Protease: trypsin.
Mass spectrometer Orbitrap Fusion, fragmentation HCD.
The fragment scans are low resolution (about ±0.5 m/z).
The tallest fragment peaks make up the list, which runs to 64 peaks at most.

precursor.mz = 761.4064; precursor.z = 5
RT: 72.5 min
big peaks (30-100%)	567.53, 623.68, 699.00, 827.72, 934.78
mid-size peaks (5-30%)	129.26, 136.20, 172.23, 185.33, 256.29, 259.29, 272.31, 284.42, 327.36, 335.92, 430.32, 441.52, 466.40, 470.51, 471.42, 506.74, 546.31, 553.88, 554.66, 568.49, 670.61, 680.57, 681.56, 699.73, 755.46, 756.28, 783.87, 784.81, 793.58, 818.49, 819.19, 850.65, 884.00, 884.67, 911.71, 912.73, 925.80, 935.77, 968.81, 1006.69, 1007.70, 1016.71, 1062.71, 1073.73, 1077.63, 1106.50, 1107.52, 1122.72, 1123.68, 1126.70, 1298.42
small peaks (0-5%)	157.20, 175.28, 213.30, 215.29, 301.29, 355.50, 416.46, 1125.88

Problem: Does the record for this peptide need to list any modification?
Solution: None to report.

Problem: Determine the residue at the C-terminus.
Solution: Arginine, i.e. R.

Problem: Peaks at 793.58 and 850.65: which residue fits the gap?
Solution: The gap is 57.07, which matches glycine (G), residue mass 57.02.

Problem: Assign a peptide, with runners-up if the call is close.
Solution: RRLEDQAAAPSSGGLGSLTPSAAGSTSSLAGVGLLPPTPR
Conf.: secure, 99%
Competing matches: none close

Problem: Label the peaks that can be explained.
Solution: 175.28 (y1); 272.31 (y2); 470.51 (y4); 567.53 (y5); 284.42 (y5++); 680.57 (y6); 793.58 (y7); 850.65 (y8); 1006.69 (y10); 1077.63 (y11); 968.81 (y21++); 335.92 (b5++); 506.74 (b9++); 699.00 (b14++); 755.46 (b15++); 827.72 (b17++); 884.00 (b18++); 934.78 (b19++); 1298.42 (b28-H2O++); 129.26 (a1); 670.61 (b13++ or b5); 568.49 (y5 M+1); 681.56 (y6 M+1); 1007.70 (y10 M+1)

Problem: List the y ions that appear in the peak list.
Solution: y1, y2, y4, y5, y6, y7, y8, y10, y11 and y21.